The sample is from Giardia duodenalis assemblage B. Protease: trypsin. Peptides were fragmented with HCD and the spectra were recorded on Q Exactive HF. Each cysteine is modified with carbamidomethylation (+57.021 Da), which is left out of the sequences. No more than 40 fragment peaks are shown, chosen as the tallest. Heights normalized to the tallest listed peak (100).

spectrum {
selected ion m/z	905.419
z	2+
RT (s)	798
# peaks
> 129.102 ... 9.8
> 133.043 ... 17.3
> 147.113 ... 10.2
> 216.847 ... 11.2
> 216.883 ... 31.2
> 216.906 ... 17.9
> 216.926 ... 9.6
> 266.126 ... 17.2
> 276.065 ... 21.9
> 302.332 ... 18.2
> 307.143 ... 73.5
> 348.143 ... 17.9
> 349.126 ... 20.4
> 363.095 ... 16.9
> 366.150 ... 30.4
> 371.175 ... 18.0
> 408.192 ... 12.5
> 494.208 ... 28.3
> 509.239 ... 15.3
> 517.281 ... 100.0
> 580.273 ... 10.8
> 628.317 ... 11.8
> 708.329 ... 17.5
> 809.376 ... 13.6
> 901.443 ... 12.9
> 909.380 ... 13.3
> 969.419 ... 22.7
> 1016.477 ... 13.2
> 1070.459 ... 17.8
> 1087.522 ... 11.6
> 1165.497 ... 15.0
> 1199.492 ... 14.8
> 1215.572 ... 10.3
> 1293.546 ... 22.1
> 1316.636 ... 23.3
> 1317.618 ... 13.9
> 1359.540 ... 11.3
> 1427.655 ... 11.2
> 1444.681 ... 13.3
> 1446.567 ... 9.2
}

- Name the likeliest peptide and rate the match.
  NNHQTQADQQQPLCK
Chance of being right: 0.99
Next best: none in contention

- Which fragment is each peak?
  517.281 is y4; 307.143 is y2; 366.150 is b3; 494.208 is b4; 1316.636 is y11; 1293.546 is b11; 349.126 is b3-17; 371.175 is PLC internal; 348.143 is b3-18; 133.043 is C(cam) immonium; 266.126 is HQ internal; 1165.497 is b10; 1444.681 is y12; 909.380 is b8; 1016.477 is y8; 901.443 is y7; 628.317 is y5-17; 1087.522 is y9; 1427.655 is y12-17; 1215.572 is y10; 147.113 is y1; 129.102 is y1-18